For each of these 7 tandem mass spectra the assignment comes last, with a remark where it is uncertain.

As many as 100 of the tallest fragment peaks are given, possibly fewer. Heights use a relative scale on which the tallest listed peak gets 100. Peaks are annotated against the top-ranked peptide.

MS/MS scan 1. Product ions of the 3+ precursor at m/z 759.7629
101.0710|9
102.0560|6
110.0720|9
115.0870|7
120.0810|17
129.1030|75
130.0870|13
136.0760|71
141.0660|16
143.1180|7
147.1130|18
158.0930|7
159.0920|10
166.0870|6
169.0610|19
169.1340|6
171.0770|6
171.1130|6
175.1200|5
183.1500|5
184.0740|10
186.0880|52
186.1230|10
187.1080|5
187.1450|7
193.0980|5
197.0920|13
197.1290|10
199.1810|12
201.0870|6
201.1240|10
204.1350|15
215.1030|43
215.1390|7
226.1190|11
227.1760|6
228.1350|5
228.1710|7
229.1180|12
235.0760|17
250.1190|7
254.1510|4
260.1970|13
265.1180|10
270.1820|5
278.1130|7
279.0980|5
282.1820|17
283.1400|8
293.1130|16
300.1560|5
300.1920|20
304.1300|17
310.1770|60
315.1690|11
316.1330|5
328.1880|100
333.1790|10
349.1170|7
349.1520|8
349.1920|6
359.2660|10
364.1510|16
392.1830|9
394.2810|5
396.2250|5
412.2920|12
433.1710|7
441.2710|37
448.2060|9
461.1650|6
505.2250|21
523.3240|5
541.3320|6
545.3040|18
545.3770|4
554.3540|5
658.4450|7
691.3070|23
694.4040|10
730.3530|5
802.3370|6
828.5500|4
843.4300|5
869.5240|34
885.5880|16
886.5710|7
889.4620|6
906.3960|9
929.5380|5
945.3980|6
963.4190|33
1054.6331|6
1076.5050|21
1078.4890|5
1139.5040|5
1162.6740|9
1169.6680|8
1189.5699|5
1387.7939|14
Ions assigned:
imm Q 101.07
imm E 102.06
y1-H2O+ 129.10
y1-NH3+ 130.09
imm Y 136.08
y1+ 147.11
a2+ 158.09
b2-NH3+ 169.06
b2+ 186.09
int GGL 228.14
y2+ 260.20
int GGY 278.11
int ISV-H2O 282.18
int PQG 283.14
int EAV 300.16
int ISV 300.19
b3+ 349.15
y3+ 359.27
int YEA 364.15
int LPQG 396.23
int AVKL 412.29
b4-NH3+ 461.17
y6+ 658.45
y14++ 694.40
y8+ 828.55
y9+ 885.59
b8+ 889.46
y12+ 1162.67
y14+ 1387.79
Likeliest peptide: ANYEAVKLPQGGYGGLISVVLK picked at isotope +1
Confidence: 90%
Lower-ranked matches: none found

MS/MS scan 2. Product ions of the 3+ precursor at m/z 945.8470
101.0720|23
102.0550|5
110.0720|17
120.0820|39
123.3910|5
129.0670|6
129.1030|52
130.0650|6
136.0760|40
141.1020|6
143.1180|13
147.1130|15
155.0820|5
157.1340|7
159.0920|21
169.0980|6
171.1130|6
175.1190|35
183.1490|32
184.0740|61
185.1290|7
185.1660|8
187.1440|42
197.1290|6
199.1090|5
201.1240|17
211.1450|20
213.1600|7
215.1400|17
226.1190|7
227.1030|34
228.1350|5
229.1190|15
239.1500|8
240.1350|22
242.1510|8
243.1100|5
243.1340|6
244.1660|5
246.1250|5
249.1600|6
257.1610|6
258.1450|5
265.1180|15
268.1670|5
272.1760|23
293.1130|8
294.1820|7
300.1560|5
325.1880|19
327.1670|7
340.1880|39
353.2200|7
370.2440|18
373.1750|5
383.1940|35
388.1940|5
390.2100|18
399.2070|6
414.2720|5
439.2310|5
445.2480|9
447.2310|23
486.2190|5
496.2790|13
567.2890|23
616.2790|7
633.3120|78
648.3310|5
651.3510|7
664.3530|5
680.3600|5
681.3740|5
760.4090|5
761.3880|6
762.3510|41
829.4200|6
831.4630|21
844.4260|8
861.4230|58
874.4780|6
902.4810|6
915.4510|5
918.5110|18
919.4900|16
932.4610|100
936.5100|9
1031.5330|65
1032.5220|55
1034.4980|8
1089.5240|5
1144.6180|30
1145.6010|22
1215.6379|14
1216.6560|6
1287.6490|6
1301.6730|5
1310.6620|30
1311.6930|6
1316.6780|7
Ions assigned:
a1+ 101.07
imm E 102.06
imm W 159.09
y1+ 175.12
b2-H2O+ 239.15
b2-NH3+ 240.14
int GGQ 243.11
b2+ 257.16
int PLG 268.17
int AVE 300.16
int PLN 325.19
b3-NH3+ 353.22
b3+ 370.24
int GDLS 373.18
int PLGD 383.19
y3+ 390.21
int PLNGG 439.23
y4+ 447.23
int PLGDL 496.28
int PLNGGQ 567.29
y5-NH3+ 616.28
y5+ 633.31
b13-NH3++ 651.35
y6+ 762.35
y7+ 861.42
b9-H2O+ 918.51
b9-NH3+ 919.49
y8+ 932.46
y9+ 1031.53
y10+ 1144.62
y11+ 1215.64
b13-NH3+ 1301.67
y12+ 1316.68
Likeliest peptide: QKLPLNGGQPLGDLSTALVAVEWGSQR picked at isotope +1
Confidence: 85%
Lower-ranked matches: QKLPLN(deam)GGQPLGDLSTALVAVEWGSQR, probability 15%
The 1 Da shift has two readings: isotope or deamidation.

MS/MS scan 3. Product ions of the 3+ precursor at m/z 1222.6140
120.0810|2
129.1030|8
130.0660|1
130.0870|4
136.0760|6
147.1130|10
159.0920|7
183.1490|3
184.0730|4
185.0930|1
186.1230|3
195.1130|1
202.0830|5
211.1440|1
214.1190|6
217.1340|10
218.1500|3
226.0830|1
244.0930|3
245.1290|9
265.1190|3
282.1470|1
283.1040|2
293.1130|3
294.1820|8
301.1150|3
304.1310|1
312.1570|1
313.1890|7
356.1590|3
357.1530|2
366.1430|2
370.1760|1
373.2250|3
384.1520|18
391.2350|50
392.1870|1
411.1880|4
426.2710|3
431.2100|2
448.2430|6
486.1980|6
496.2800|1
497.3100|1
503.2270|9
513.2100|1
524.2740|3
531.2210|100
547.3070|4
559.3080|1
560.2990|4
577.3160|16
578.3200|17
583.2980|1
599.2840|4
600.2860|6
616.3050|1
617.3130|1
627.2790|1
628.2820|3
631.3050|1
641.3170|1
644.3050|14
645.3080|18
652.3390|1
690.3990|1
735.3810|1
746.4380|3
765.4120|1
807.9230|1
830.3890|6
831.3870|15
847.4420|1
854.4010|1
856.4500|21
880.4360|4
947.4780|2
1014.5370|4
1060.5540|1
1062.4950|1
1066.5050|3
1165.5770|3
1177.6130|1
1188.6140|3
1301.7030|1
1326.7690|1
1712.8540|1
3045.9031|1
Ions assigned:
y1-H2O+ 129.10
y1-NH3+ 130.09
imm Y 136.08
y1+ 147.11
imm W 159.09
y2+ 218.15
a2+ 265.12
b2+ 293.11
y4-NH3+ 431.21
y4+ 448.24
y5+ 547.31
b12++ 735.38
y15++ 807.92
y16-H2O++ 847.44
y16++ 856.45
y8+ 947.48
y9+ 1060.55
b9-H2O+ 1062.50
b19-NH3++ 1066.51
y11+ 1188.61
y12+ 1301.70
Likeliest peptide: EYPIPEHVDIYLLN(deam)EGAPPSELGALDWVVTEAK
Confidence: 45%
Lower-ranked matches: EYPIPEHVDIYLLNEGAPPSELGALDWVVTEAK picked at isotope +1, probability 40%
The 1 Da shift has two readings: isotope or deamidation.

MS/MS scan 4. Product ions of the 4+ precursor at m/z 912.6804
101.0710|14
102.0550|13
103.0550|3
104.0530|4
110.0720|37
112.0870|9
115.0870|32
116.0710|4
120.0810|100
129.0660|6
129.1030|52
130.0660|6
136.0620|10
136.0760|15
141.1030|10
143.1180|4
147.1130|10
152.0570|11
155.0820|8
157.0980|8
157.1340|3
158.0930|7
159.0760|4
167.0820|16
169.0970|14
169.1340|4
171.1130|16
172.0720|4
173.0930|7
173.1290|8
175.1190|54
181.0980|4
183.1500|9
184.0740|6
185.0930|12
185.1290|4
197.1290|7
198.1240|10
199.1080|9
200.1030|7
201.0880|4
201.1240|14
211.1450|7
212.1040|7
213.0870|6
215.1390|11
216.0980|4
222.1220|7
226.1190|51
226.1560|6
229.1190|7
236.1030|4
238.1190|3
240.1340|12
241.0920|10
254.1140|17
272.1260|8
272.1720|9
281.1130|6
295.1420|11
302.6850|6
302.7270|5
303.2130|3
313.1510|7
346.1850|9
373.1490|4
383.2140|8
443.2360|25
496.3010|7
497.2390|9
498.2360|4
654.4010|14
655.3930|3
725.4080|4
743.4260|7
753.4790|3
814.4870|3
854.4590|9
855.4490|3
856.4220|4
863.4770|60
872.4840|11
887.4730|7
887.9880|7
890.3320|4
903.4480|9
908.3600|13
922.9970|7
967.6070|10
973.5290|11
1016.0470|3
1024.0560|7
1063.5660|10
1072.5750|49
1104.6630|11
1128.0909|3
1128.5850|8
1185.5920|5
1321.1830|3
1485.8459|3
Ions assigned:
imm Q 101.07
imm M 104.05
imm H 110.07
imm R-NH3 112.09
imm F 120.08
y1-NH3+ 158.09
b2+ 172.07
y1+ 175.12
int GSA 216.10
b3-H3PO4+ 241.09
int PSS-H2O 254.11
int PSS 272.13
int SPQ-H2O 295.14
y2+ 303.21
int SPQ 313.15
int PSSPQ 497.24
y5+ 654.40
y12++ 743.43
y6+ 753.48
y15++ 887.47
b10-H3PO4+ 908.36
y16++ 923.00
y8+ 967.61
y17++ 973.53
y18++ 1024.06
y19-H2O++ 1063.57
y19++ 1072.58
y9+ 1104.66
y20-NH3++ 1128.09
y20-NH3++ iso1 1128.59
y12+ 1485.85
Likeliest peptide: GNS(ph)MSSGSAFPSSPQPTTASNSPFHHTLVHTIKR picked at isotope +2
Confidence: 40%
Lower-ranked matches: GNSMS(ph)SGSAFPSSPQPTTASNSPFHHTLVHTIKR picked at isotope +2, probability 20%; GNSMSS(ph)GSAFPSSPQPTTASNSPFHHTLVHTIKR picked at isotope +2, probability 15%; GNSMSSGS(ph)AFPSSPQPTTASNSPFHHTLVHTIKR picked at isotope +2, probability 10%
Too few site-determining ions to place the modification firmly.

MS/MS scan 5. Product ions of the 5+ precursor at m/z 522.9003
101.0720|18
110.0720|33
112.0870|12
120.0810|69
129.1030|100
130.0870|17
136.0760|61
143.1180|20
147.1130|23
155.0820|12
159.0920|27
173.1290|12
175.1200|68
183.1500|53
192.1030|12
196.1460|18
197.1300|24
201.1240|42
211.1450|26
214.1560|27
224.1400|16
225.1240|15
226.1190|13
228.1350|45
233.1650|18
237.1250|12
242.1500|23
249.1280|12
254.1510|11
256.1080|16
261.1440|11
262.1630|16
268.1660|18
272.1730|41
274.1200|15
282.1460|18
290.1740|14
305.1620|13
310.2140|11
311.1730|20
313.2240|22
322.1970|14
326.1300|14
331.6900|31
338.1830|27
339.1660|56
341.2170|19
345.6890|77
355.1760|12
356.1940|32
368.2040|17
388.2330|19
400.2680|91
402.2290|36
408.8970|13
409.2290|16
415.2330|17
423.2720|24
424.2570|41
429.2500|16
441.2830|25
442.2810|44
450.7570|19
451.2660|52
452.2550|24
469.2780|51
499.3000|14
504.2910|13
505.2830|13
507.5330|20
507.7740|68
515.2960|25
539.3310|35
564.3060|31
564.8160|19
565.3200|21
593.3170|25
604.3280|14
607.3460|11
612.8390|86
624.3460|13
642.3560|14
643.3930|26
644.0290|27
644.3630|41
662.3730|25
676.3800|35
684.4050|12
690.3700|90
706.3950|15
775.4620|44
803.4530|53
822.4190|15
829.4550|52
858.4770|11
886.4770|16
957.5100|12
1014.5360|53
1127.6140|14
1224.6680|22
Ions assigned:
a1+ 101.07
imm R-NH3 112.09
y1+ 175.12
a2+ 214.16
b2-H2O+ 224.14
b2-NH3+ 225.12
int LGG 228.14
b2+ 242.15
int LPG 268.17
y2+ 272.17
b3-NH3+ 282.15
y5++ 322.20
b4-H2O+ 338.18
b4-NH3+ 339.17
int LGGL 341.22
b4+ 356.19
int PGGR 368.20
y3+ 400.27
y11+++ 408.90
y11+++ iso1 409.23
y7++ 415.23
a5+ 441.28
b5-H2O+ 451.27
b5-NH3+ 452.26
b5+ 469.28
y9++ 507.77
y4+ 515.30
y10++ 564.31
y11-NH3++ 604.33
y11++ 612.84
y5+ 643.39
y18+++ 644.03
y18+++ iso1 644.36
y19+++ 676.38
b14-NH3++ 684.41
y7+ 829.46
y8+ 957.51
y9+ 1014.54
y10+ 1127.61
y11+ 1224.67
Likeliest peptide: QLGGLLPGGRPPQLPLGQGEKDKPR picked at isotope +2
Confidence: 98%
Lower-ranked matches: none found

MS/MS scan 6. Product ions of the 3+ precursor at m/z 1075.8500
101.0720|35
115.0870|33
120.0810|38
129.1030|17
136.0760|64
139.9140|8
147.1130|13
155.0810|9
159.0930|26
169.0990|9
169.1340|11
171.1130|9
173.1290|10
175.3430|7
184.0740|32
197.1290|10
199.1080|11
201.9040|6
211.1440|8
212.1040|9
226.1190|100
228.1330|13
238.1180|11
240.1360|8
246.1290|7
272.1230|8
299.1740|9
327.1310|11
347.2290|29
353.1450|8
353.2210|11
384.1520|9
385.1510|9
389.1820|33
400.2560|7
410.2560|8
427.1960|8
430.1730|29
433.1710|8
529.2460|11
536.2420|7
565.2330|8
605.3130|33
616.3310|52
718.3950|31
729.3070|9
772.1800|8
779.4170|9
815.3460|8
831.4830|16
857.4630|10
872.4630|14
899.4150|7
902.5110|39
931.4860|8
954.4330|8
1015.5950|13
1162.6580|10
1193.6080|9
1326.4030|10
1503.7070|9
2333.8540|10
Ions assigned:
imm Q 101.07
imm F 120.08
y1-H2O+ 129.10
imm Y 136.08
y1+ 147.11
imm W 159.09
int PND 327.13
y3+ 347.23
int GPND 384.15
int PQY 389.18
int SNPQ 427.20
b3+ 430.17
b4+ 529.25
y5+ 605.31
y6+ 718.40
y7+ 831.48
y16++ 872.46
y8+ 902.51
y9+ 1015.60
y10+ 1162.66
Likeliest peptide: WDQVTDFSNPQYPTGPNDFLALLEESLK picked at isotope +1
Confidence: 60%
Lower-ranked matches: WDQVTDFSN(deam)PQYPTGPNDFLALLEESLK, probability 20%; WDQVTDFSNPQ(deam)YPTGPNDFLALLEESLK, probability 5%
The 1 Da shift has two readings: isotope or deamidation.

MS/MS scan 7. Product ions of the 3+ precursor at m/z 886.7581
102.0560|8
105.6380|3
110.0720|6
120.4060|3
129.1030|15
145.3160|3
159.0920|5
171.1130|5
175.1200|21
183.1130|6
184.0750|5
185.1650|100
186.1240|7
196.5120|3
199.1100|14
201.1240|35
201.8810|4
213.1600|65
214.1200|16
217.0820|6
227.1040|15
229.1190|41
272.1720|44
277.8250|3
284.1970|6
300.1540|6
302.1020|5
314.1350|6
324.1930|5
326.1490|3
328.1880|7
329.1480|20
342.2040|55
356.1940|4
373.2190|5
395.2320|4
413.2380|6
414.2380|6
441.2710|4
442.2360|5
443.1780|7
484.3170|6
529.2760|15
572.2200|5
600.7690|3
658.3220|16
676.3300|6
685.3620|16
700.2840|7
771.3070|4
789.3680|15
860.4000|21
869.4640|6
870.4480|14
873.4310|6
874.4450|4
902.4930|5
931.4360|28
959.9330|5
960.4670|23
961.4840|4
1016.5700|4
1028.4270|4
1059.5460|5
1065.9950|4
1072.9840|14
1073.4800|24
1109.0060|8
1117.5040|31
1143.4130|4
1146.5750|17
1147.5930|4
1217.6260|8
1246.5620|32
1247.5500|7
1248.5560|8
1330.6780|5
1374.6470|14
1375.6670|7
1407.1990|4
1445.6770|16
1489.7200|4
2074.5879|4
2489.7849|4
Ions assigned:
imm E 102.06
imm W 159.09
int VA 171.11
y1+ 175.12
a2+ 185.17
int PE-CO 199.11
int VE-CO 201.12
b2+ 213.16
int ES 217.08
int PE 227.10
int VE 229.12
y2+ 272.17
int EVA 300.15
int PES 314.14
b3-H2O+ 324.19
int VEV 328.19
int EQA 329.15
b3+ 342.20
b4+ 441.27
int PESE 443.18
y4+ 529.28
int PESEE 572.22
y5+ 658.32
int PESEEQ 700.28
y6+ 789.37
y7+ 860.40
y8+ 931.44
y16++ 959.93
y18++ 1072.98
y18++ iso1 1073.48
y9+ 1117.50
y10+ 1246.56
y11+ 1374.65
y12+ 1445.68
Likeliest peptide: LVEVAPESEEQAKEWAAMEQEPR picked at isotope +2
Confidence: 98%
Lower-ranked matches: none found

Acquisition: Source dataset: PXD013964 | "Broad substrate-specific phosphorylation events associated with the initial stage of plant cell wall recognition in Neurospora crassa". Biological source: Neurospora crassa. The peptides result from digestion with trypsin. The instrument in this experiment was Q Exactive.